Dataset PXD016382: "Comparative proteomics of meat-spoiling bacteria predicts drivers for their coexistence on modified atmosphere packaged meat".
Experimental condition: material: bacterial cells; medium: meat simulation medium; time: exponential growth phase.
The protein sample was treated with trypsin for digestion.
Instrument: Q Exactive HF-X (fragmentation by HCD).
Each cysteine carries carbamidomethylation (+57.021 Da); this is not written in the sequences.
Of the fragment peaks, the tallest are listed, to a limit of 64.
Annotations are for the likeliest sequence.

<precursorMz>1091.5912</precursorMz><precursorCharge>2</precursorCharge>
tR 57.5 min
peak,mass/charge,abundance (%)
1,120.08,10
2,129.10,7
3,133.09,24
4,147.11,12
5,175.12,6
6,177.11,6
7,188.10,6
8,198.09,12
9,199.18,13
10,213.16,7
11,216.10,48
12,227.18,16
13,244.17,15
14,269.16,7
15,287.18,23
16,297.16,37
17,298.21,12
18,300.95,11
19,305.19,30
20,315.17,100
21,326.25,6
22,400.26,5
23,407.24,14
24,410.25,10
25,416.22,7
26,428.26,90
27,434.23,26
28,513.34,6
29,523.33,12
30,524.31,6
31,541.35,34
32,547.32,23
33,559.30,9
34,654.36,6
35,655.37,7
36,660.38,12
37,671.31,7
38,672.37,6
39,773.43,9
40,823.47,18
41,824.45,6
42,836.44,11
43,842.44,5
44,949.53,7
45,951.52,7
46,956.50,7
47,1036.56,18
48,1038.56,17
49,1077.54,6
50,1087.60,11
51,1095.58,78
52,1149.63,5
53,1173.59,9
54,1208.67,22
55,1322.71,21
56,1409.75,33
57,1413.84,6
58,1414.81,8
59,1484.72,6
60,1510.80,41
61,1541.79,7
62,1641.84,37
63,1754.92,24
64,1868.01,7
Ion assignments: {"129.10": "y1-H2O", "147.11": "y1", "188.10": "a2", "198.09": "b2-H2O", "199.18": "internal II-CO", "213.16": "internal VI", "216.10": "b2", "227.18": "internal II", "287.18": "a3", "297.16": "b3-H2O", "305.19": "y3", "315.17": "b3", "326.25": "internal VII", "410.25": "b4-H2O", "416.22": "y4-H2O", "428.26": "b4", "434.23": "y4", "523.33": "b5-H2O", "524.31": "b5-NH3", "541.35": "b5", "773.43": "b7", "823.47": "y7", "951.52": "y8", "956.50": "b9-H2O", "1038.56": "y9", "1087.60": "b10", "1095.58": "y10", "1208.67": "y11", "1322.71": "y12", "1409.75": "y13", "1510.80": "y14", "1641.84": "y15", "1754.92": "y16", "1868.01": "y17"}
First choice: NTVIIMTSNIGSQYLLEGTK
Estimated confidence: 99%
Alternative assignments: none
Explained intensity: 75%
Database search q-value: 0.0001
Protein match: Chaperone protein ClpB (clpB, A0A2X0QM83)
Location: 713-732
Species: Brochothrix thermosphacta
Order not fixed by the main ion series: N1-T2, Y14-L16, G18-T19